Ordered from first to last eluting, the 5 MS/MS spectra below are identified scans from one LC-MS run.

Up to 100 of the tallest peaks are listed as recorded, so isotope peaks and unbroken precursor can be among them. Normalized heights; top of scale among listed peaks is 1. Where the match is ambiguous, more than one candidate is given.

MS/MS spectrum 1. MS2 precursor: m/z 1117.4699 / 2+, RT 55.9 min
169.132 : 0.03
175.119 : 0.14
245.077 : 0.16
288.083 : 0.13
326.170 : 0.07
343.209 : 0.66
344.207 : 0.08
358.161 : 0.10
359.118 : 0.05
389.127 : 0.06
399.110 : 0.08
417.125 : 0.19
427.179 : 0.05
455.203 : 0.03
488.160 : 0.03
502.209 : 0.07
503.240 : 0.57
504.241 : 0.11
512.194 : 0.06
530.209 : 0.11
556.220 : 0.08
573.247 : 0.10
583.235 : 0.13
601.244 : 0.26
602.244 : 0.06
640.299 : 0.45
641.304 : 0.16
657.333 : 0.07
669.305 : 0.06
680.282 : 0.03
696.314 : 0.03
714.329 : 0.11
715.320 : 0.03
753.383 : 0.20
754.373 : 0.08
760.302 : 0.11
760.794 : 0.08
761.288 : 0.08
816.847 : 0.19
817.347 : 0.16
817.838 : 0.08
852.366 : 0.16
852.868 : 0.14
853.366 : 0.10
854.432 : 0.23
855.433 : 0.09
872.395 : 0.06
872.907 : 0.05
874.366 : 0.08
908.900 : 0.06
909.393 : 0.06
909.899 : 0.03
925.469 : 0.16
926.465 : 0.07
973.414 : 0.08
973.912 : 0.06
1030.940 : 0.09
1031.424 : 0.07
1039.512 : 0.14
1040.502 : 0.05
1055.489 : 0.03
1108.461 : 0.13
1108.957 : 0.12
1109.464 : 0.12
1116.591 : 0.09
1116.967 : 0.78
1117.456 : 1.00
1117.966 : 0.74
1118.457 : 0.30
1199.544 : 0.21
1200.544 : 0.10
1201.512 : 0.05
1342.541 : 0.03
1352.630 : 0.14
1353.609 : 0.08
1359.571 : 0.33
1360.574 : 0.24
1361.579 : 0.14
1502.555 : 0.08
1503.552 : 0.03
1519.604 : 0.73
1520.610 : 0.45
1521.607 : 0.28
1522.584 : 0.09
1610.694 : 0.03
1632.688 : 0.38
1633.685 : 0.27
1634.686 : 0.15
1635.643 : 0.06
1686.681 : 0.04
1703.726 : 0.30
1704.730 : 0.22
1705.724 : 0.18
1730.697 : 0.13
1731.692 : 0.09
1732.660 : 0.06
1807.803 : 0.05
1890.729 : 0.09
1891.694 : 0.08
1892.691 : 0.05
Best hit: GDDELALC(+57.02)C(+57.02)C(+57.02)NATLHC(+57.02)PAR picked at isotope +1 (confidence 99%)
Theoretical neutral mass: 2231.9180 Da | Matched intensity: 72% | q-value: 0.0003 | Measured neutral mass: 2232.925 Da (M+1 peak)
Fragment assignments:
- y_1, 175.119
- DE internal, 245.077
- b_3, 288.083
- y_3, 343.209
- DEL internal, 358.161
- a_4, 389.127
- b_4-18, 399.110
- b_4, 417.125
- y_4, 503.240
- y_4 iso1, 504.241
- b_5-18, 512.194
- b_5, 530.209
- a_6, 573.247
- b_6-18, 583.235
- b_6, 601.244
- b_6 iso1, 602.244
- y_5, 640.299
- y_5 iso1, 641.304
- y_11(2+), 680.282
- b_7-18, 696.314
- b_7, 714.329
- y_6, 753.383
- y_12(2+), 760.302
- y_13(2+), 816.847
- y_13(2+) iso1, 817.347
- y_14(2+), 852.366
- y_14(2+) iso1, 852.868
- y_14(2+) iso2, 853.366
- y_7, 854.432
- y_7 iso1, 855.433
- b_8, 874.366
- y_15(2+), 908.900
- y_8, 925.469
- y_8 iso1, 926.465
- y_17(2+), 1030.940
- y_9, 1039.512
- p-17(2+), 1108.461
- p-17(2+) iso1, 1108.957
- p-17(2+) iso2, 1109.464
- p(2+), 1116.967
- y_10, 1199.544
- y_10 iso1, 1200.544
- y_11-17, 1342.541
- y_11, 1359.571
- y_11 iso1, 1360.574
- y_11 iso2, 1361.579
- y_12, 1519.604
- y_12 iso1, 1520.610
- y_12 iso2, 1521.607
- y_13, 1632.688
- y_13 iso1, 1633.685
- y_13 iso2, 1634.686
- y_14-17, 1686.681
- y_14, 1703.726
- y_14 iso1, 1704.730
- y_14 iso2, 1705.724
- b_15, 1730.697
- b_15 iso1, 1731.692
- b_16, 1890.729

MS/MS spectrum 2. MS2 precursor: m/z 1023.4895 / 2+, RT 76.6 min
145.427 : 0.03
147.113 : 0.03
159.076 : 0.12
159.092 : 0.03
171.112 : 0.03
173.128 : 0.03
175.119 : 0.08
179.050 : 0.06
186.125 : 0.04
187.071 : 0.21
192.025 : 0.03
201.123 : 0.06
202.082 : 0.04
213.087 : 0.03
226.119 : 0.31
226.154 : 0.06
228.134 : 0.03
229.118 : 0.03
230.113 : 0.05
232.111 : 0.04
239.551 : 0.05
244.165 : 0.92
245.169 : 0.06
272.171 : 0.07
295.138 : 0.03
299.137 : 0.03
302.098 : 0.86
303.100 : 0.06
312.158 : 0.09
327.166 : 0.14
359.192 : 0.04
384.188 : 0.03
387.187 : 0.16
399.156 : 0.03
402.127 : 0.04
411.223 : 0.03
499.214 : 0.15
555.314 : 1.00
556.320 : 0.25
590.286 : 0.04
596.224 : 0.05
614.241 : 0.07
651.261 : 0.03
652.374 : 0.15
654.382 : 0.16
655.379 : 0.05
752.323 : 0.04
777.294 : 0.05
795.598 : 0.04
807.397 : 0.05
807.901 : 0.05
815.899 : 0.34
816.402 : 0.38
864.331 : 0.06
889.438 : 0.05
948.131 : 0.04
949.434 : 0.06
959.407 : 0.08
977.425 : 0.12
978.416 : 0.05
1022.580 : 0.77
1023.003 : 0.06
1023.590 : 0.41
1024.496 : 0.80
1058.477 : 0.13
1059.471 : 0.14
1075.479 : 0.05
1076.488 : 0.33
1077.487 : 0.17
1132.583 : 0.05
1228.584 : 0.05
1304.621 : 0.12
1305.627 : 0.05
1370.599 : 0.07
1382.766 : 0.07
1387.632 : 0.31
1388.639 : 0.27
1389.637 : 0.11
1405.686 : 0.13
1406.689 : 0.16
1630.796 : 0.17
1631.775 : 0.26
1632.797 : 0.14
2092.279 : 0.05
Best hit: DADIPQTGDDYSIVPVDPK picked at isotope +1 (confidence 99%)
Theoretical neutral mass: 2043.9637 Da | Matched intensity: 50% | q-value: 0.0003 | Measured neutral mass: 2044.964 Da (M+1 peak)
Fragment assignments:
- y_1, 147.113
- a_2, 159.076
- SI-28 internal, 173.128
- b_2, 187.071
- SI internal, 201.123
- DP internal, 213.087
- PQ internal, 226.119
- y_2-18, 226.154
- DI internal, 229.118
- QT internal, 230.113
- y_2, 244.165
- y_2 iso1, 245.169
- b_3, 302.098
- b_3 iso1, 303.100
- PVD internal, 312.158
- PQT internal, 327.166
- y_3, 359.192
- PQTG internal, 384.188
- VPVD internal, 411.223
- PQTGD internal, 499.214
- y_5, 555.314
- y_5 iso1, 556.320
- PQTGDD internal, 614.241
- y_6, 654.382
- y_6 iso1, 655.379
- y_15(2+), 815.899
- y_15(2+) iso1, 816.402
- y_10, 1132.583
- y_13, 1405.686
- y_13 iso1, 1406.689
- y_15, 1630.796

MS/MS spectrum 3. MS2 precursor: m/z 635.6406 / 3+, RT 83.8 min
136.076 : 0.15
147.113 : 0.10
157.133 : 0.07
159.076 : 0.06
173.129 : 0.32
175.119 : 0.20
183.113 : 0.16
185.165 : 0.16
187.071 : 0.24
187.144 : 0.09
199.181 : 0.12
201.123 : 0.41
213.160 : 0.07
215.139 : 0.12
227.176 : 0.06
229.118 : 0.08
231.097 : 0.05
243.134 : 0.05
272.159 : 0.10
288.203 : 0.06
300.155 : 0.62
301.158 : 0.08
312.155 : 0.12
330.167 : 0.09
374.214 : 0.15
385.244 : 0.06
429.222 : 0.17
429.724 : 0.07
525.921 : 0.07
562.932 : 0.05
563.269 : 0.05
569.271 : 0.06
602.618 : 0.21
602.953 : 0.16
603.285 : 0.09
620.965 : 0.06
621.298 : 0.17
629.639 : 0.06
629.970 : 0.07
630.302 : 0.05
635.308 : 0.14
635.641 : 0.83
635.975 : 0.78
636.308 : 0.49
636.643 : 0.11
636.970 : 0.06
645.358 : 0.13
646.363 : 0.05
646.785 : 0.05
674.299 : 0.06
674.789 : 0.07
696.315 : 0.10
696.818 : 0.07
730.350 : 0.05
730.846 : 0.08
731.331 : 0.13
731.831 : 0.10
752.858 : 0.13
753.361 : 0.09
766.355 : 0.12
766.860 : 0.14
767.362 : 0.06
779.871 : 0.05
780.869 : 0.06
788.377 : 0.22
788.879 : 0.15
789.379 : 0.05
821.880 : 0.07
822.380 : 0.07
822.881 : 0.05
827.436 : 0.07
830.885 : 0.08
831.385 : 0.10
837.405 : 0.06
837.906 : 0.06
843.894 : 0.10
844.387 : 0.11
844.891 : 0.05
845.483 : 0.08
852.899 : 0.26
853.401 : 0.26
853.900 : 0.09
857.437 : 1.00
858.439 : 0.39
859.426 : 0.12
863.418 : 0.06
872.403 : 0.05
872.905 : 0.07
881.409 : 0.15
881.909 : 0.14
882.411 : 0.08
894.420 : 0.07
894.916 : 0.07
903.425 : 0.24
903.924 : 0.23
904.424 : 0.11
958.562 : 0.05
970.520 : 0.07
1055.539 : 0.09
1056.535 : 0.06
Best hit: VTEAIVTVPAYFSDAQR, carrying a calcium ion in place of two protons (+37.947 Da) at an undetermined site (confidence 90%)
Measured neutral mass: 1903.900 Da
Fragment assignments:
- Y immonium, 136.076
- a_2, 173.129
- y_1, 175.119
- b_2-18, 183.113
- b_2, 201.123
- b_3-18, 312.155
- b_3, 330.167
- y_3, 374.214
- AIVT internal, 385.244
- y_14(3+), 525.921
- y_16(3+), 602.618
- y_16(3+) iso1, 602.953
- y_16(3+) iso2, 603.285
- p-18(3+), 629.639
- p-18(3+) iso1, 629.970
- p-18(3+) iso2, 630.302
- p(3+), 635.641
- p(3+) iso1, 635.975
- p(3+) iso2, 636.308
- p(3+) iso3, 636.643
- y_11(2+), 646.785
- y_12(2+), 696.315
- y_12(2+) iso1, 696.818
- y_13(2+), 752.858
- y_13(2+) iso1, 753.361
- y_14-17(2+), 779.871
- y_14(2+), 788.377
- y_14(2+) iso1, 788.879
- y_14(2+) iso2, 789.379
- y_15-18(2+), 843.894
- y_15(2+), 852.899
- y_15(2+) iso1, 853.401
- y_15(2+) iso2, 853.900
- y_16-18(2+), 894.420
- y_16-18(2+) iso1, 894.916
- y_16(2+), 903.425
- y_16(2+) iso1, 903.924
- y_16(2+) iso2, 904.424

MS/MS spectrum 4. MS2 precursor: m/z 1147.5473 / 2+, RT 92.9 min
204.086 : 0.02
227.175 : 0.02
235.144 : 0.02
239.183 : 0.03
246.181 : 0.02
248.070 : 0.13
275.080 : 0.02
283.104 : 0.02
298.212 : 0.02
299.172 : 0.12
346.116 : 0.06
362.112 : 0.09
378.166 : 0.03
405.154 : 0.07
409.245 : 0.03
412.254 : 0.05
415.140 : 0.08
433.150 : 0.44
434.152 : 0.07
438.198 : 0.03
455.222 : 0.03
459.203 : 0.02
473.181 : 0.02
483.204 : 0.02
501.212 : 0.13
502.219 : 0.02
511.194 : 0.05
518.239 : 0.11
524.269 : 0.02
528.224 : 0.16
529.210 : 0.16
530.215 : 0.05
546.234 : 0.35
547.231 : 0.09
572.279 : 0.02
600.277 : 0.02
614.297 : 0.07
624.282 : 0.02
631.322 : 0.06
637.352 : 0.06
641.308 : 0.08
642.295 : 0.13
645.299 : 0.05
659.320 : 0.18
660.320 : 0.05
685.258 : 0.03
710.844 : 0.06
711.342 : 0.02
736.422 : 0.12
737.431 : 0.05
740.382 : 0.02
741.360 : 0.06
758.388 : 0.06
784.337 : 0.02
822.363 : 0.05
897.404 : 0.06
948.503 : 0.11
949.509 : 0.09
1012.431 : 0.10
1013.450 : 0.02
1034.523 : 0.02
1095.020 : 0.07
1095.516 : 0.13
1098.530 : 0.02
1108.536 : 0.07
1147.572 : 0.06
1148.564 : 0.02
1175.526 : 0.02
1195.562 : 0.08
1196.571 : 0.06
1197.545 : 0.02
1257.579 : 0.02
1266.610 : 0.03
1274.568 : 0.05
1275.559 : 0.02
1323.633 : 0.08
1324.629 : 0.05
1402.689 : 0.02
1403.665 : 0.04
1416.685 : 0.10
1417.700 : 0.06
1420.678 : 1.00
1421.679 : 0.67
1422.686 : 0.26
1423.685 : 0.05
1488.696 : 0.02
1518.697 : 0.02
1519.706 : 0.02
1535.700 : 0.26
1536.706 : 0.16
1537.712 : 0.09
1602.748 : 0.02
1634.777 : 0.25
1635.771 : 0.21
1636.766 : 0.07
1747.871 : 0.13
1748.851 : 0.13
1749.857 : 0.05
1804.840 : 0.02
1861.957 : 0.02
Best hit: SC(+57.02)NALIVDPGASC(+57.02)PDVLDYVK picked at isotope +1 (confidence 99%)
Theoretical neutral mass: 2292.0766 Da | Matched intensity: 82% | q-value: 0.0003 | Measured neutral mass: 2293.080 Da (M+1 peak)
Fragment assignments:
- LI internal, 227.175
- y_2, 246.181
- b_2, 248.070
- C(+57.02)N internal, 275.080
- ALI internal, 298.212
- NAL internal, 299.172
- C(+57.02)NA internal, 346.116
- b_3, 362.112
- DYV internal, 378.166
- a_4, 405.154
- y_3, 409.245
- NALI internal, 412.254
- b_4-18, 415.140
- b_4, 433.150
- b_4 iso1, 434.152
- C(+57.02)NAL internal, 459.203
- PGASC(+57.02) internal, 473.181
- a_5, 518.239
- y_4, 524.269
- b_5-18, 528.224
- b_5-17, 529.210
- b_5-17 iso1, 530.215
- b_5, 546.234
- a_6, 631.322
- y_5, 637.352
- b_6-18, 641.308
- b_6-17, 642.295
- b_6, 659.320
- b_6 iso1, 660.320
- y_13(2+), 710.844
- y_13(2+) iso1, 711.342
- y_6, 736.422
- y_6 iso1, 737.431
- b_7-18, 740.382
- b_7-17, 741.360
- b_7, 758.388
- y_8, 948.503
- y_8 iso1, 949.509
- y_20-17(2+), 1095.020
- y_20-17(2+) iso1, 1095.516
- b_11, 1098.530
- y_9, 1108.536
- y_10, 1195.562
- y_10 iso1, 1196.571
- y_11, 1266.610
- y_12, 1323.633
- y_12 iso1, 1324.629
- y_13-17, 1403.665
- y_13, 1420.678
- y_13 iso1, 1421.679
- y_13 iso2, 1422.686
- y_13 iso3, 1423.685
- y_14-17, 1518.697
- y_14-17 iso1, 1519.706
- y_14, 1535.700
- y_14 iso1, 1536.706
- y_14 iso2, 1537.712
- y_15, 1634.777
- y_15 iso1, 1635.771
- y_15 iso2, 1636.766
- y_16, 1747.871

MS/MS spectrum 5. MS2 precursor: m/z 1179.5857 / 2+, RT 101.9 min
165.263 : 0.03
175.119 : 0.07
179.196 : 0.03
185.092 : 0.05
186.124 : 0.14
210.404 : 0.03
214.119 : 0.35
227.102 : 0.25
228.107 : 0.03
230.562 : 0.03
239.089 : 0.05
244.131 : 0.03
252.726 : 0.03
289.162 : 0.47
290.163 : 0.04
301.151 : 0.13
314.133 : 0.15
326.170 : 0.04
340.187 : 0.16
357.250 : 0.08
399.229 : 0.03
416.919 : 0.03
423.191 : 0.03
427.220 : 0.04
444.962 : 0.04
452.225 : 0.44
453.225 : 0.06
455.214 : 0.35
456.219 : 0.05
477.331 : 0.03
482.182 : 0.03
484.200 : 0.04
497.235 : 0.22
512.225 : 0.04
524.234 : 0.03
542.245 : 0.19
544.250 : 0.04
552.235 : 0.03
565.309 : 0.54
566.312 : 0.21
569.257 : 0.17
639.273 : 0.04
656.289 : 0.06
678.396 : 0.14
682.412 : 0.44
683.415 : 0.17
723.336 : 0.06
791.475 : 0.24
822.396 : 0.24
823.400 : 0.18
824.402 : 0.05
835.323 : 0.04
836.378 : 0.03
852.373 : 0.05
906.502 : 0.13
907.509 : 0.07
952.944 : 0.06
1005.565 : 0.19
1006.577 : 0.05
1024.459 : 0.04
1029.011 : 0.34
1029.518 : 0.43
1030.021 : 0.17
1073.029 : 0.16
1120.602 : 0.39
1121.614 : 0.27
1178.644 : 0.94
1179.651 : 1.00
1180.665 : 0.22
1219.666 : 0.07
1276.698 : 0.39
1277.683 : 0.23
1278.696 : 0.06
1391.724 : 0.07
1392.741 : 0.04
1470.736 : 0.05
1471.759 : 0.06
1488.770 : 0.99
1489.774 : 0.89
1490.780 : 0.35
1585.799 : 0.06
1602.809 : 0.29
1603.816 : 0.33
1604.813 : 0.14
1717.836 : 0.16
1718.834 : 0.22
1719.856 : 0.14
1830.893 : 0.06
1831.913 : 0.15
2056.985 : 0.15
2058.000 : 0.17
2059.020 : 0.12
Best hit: NVSPELDNPDGVDVDLILYGGR picked at isotope +1 (confidence 99%)
Theoretical neutral mass: 2356.1547 Da | Matched intensity: 63% | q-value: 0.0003 | Measured neutral mass: 2357.157 Da (M+1 peak)
Fragment assignments:
- y_1, 175.119
- SP internal, 185.092
- a_2, 186.124
- b_2, 214.119
- PE internal, 227.102
- PE internal iso1, 228.107
- y_3, 289.162
- y_3 iso1, 290.163
- b_3, 301.151
- SPE internal, 314.133
- PEL internal, 340.187
- SPEL internal, 427.220
- y_4, 452.225
- y_4 iso1, 453.225
- PELD internal, 455.214
- PELD internal iso1, 456.219
- PDGVD internal, 484.200
- y_5, 565.309
- y_5 iso1, 566.312
- PELDN internal, 569.257
- y_6, 678.396
- y_7, 791.475
- b_8-17, 852.373
- y_8, 906.502
- y_8 iso1, 907.509
- y_9, 1005.565
- y_19(2+), 1029.011
- y_19(2+) iso1, 1029.518
- y_19(2+) iso2, 1030.021
- y_10, 1120.602
- y_10 iso1, 1121.614
- y_11, 1219.666
- y_12, 1276.698
- y_13, 1391.724
- y_14-17, 1471.759
- y_14, 1488.770
- y_14 iso1, 1489.774
- y_14 iso2, 1490.780
- y_15-17, 1585.799
- y_15, 1602.809
- y_15 iso1, 1603.816
- y_15 iso2, 1604.813
- y_16, 1717.836
- y_16 iso1, 1718.834

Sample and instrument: The sample analysed here came from Giardia lamblia ATCC 50803. Experimental condition: material: trophozoite cells; medium: TYI-S-33; strain: WB-C6; genotype: parental, metronidazole sensitive. Protease for the digest: trypsin. How were the spectra acquired? On Q Exactive Plus, using HCD.